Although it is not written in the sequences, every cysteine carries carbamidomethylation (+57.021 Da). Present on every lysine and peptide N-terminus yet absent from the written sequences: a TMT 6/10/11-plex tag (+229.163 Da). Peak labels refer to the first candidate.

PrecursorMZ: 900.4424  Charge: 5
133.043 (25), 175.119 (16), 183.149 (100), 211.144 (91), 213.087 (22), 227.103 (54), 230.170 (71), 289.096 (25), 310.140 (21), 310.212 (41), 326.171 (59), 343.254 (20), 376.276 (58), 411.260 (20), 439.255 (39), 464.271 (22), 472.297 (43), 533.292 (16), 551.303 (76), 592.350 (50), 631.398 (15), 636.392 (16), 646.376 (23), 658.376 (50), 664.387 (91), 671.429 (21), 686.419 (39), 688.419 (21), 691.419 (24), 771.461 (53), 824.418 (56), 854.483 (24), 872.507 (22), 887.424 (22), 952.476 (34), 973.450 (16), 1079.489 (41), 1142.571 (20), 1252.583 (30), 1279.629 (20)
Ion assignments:
376.276: y1
592.350: y3
691.419: y4
854.483: y5
1142.571: y7
1279.629: y8
887.424: y12(2+)
973.450: y14(2+)
1079.489: y16(2+)
464.271: b2
551.303: b3
664.387: b4
824.418: b5
952.476: b6
1252.583: b9
533.292: b3-18
646.376: b4-18
636.392: a4
183.149: int. PI-28
211.144: int. PI
213.087: int. PD
227.103: int. EP
289.096: int. CQ
310.212: int. LVP
326.171: int. VEP
439.255: int. PIVE
133.043: imm C(cam)
230.170: whole tag
ID: YASICQQN(+0.98)GLVPIVEPEVLPDGDHDLEHCQYVSEK [85%]; else anything else [15%]
Modified residues: deamidation on N8 | Chemical formula: C191[13C]8H307N47[15N]2O65S2 | Precursor error: -2.6 ppm | Bond coverage: 15 of 34 | Protein: Fructose-bisphosphate aldolase B (Aldob, Q91Y97) | Protein positions: 174-208 | Protein's organism: Mus musculus | Order taken from the database: Y1-A2, Q7-G9, L10-L19, P20-D21, G22-D23, H24-E27, C29-Q30, S33-E34

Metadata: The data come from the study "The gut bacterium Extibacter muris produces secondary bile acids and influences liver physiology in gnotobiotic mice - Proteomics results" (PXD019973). Sample organism: Mus musculus. The digest was prepared with trypsin. Instrument of acquisition: Q Exactive HF.